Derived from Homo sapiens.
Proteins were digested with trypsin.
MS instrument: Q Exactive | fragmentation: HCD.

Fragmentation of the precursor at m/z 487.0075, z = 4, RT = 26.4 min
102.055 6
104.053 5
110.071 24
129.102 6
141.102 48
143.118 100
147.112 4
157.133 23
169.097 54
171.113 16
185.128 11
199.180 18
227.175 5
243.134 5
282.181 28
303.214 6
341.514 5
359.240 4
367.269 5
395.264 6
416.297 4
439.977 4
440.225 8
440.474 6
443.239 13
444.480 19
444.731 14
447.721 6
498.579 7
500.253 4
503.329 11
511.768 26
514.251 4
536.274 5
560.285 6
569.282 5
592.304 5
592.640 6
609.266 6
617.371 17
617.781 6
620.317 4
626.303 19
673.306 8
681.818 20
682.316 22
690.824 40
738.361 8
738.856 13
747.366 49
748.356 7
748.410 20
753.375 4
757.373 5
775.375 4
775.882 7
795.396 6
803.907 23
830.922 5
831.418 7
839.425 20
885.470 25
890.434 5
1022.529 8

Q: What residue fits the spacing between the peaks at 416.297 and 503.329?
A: It works out to 87.032, which fits serine (S) (residue mass 87.032).

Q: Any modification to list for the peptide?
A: No, none to report.

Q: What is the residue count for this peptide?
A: It has 17 residues.

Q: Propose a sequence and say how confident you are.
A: GIPALIENDHHMNSIRK
Confidence in the match: 0.99
Alternative assignments: -

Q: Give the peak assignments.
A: y1 +K at 147.112; y2 +R at 303.214; y3 +I at 416.297; y4 +S at 503.329; y5 +N at 617.371; y6 +M at 748.410; y7 +H at 885.470; y7²⁺ at 443.239; y8 +H at 1022.529; y8²⁺ at 511.768; y8³⁺ at 341.514; y9²⁺ +D at 569.282; y10²⁺ +N at 626.303; y11²⁺ +E at 690.824; y12²⁺ +I at 747.366; y12³⁺ at 498.579; y13²⁺ +L at 803.907; y13³⁺ at 536.274; y14²⁺ +A at 839.425; y15³⁺ +P at 592.304; y15⁴⁺ at 444.480; b2 +GI at 171.113; y1-H2O at 129.102; y11-H2O²⁺ at 681.818; y11-NH3²⁺ at 682.316; y12-H2O²⁺ at 738.361; y12-NH3²⁺ at 738.856; y13-NH3²⁺ at 795.396; a2 at 143.118; int PA-CO at 141.102; int AL-CO at 157.133; int PA at 169.097; int AL at 185.128; int LI-CO at 199.180; int LI at 227.175; int IE at 243.134; int IPA at 282.181; int IPAL at 395.264; immonium E at 102.055; immonium M at 104.053; immonium H at 110.071; y15⁴⁺ M+1 at 444.731; y15³⁺ M+1 at 592.640